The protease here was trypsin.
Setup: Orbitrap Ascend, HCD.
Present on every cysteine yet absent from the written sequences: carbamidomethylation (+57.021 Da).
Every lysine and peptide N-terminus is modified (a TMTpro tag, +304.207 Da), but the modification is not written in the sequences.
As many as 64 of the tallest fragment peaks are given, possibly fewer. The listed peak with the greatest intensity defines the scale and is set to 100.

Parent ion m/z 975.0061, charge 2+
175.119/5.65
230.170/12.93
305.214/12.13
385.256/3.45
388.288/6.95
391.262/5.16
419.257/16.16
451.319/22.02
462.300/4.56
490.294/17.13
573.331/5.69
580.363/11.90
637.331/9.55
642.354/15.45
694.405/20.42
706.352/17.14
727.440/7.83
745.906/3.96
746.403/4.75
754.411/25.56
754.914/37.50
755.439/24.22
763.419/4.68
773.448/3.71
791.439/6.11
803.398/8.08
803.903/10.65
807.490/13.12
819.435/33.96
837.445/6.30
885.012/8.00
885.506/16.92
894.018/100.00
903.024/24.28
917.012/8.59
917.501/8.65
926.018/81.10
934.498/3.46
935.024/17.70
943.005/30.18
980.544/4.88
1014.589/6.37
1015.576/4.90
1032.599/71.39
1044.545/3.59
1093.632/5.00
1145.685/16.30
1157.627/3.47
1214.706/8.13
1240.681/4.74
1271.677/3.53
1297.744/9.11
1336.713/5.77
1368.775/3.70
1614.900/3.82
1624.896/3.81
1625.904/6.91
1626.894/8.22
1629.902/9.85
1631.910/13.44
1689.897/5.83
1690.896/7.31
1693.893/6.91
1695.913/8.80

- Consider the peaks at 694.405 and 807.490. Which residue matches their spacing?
  It works out to 113.085, which fits leucine or isoleucine (L/I) (residue mass 113.084).

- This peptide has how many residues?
  Number of residues: 11.

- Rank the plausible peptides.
  NAM[Oxidation]S[Phospho]LPQLNEK
Probability: 99%

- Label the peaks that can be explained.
  451.319 -> y(1) | 580.363 -> y(2) | 694.405 -> y(3) | 807.490 -> y(4) | 1032.599 -> y(6) | 1145.685 -> y(7) | 419.257 -> b(1) | 490.294 -> b(2) | 637.331 -> b(3) | 1014.589 -> y(6)-H2O | 1015.576 -> y(6)-NH3 | 1214.706 -> y(8)-H3PO4 | 573.331 -> b(3)-CH4SO | 706.352 -> b(4)-H3PO4 | 819.435 -> b(5)-H3PO4 | 1044.545 -> b(7)-H3PO4 | 1157.627 -> b(8)-H3PO4 | 1271.677 -> b(9)-H3PO4 | 391.262 -> a(1) | 462.300 -> a(2) | 926.018 -> precursor-H3PO4 2+ | 943.005 -> precursor-CH4SO 2+ | 305.214 -> intact tag

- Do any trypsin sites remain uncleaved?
  None were missed.

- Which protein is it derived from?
  Cdc42 effector protein 4 (CDC42EP4, Q9H3Q1), residues 115 to 125.

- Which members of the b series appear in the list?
  b1, b2 and b3.